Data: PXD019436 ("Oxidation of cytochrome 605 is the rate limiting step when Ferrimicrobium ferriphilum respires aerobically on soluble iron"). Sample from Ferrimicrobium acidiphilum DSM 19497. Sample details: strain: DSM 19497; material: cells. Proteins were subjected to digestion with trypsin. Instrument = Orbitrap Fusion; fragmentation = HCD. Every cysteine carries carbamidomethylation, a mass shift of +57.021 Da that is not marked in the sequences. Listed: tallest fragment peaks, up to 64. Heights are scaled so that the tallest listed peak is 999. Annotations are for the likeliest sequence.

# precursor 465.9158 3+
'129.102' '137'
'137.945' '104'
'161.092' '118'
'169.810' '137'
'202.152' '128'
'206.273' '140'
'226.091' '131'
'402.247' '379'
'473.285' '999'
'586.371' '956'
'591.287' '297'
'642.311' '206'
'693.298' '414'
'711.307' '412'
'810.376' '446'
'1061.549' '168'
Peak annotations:
402.247  y3
473.285  y4
586.371  y5
693.298  b7-H2O
711.307  b7
810.376  b8
Putative IDs: {"SNHEATAVLAINR": "probable"}
Precursor mass error: -0.8 ppm; Backbone bonds with an ion: 4 of 12; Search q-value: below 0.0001; Source protein: 1,4-dihydroxy-2-naphthoyl-CoA synthase (menB2, A0A0D8FPT0); Observed mass: 1394.726 Da